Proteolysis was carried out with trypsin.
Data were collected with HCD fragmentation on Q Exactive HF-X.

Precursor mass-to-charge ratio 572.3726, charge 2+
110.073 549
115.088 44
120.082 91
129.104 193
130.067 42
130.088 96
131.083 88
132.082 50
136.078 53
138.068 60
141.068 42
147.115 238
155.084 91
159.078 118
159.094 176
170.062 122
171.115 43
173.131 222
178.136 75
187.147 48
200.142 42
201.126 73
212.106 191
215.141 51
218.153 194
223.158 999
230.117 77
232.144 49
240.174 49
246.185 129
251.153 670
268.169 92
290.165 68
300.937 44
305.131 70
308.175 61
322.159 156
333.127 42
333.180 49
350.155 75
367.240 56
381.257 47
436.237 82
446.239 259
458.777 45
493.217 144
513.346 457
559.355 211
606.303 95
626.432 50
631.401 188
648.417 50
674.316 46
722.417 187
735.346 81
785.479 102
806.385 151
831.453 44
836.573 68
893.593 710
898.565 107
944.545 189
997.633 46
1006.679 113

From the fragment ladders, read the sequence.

Neutral mass 1142.731 Da (precursor m/z 572.3726, 2+).

Take water plus a proton (19.018) as the start and read the y series from the C-terminus:
y1 147.115: +128.097 = K
y2 246.185: +99.070 = V
y 513.346: +267.161 = an open gap
y 626.432: +113.086 = L/I
y 836.573: +210.141 = a mass that would fit L/I + P
y 893.593: +57.020 = G
y 1006.679: +113.086 = L/I
MH+ exceeds the last y ion by 137.06, corresponding to H

b ions in order from the N-terminus, measured from a proton (1.007):
b2 251.153: +250.146 = a mass that would fit H + L/I
b3 308.175: +57.022 = G
b 631.401: +323.226 = an open gap
b 785.479: +154.078 = a mass that would fit G + P
b 898.565: +113.086 = L/I
b 997.633: +99.068 = V
Between the last b ion and the whole peptide (MH+ - H2O): 128.09 = K

These singly charged ions give only part of the sequence: HLG{210.141}L{154.078}LVK. L = Leu or Ile.

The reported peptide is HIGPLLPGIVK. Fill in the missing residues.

210.141: PL, 210.137 by calculation
154.078: PG, 154.074 by calculation
The whole peptide comes to 1142.718 Da, against 1142.731 measured.

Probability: 0.99
Annotated peaks: 110.073 = imm(H); 129.104 = y1-H2O; 130.088 = y1-NH3; 147.115 = y1; 155.084 = int GP; 171.115 = int IG; 223.158 = a2; 246.185 = y2; 251.153 = b2; 268.169 = int IGP; 290.165 = b3-H2O; 308.175 = b3; 367.240 = int PGIV; 381.257 = int IGPL; 513.346 = y5; 626.432 = y6; 631.401 = b6; 785.479 = b8; 836.573 = y8; 893.593 = y9; 898.565 = b9; 997.633 = b10; 1006.679 = y10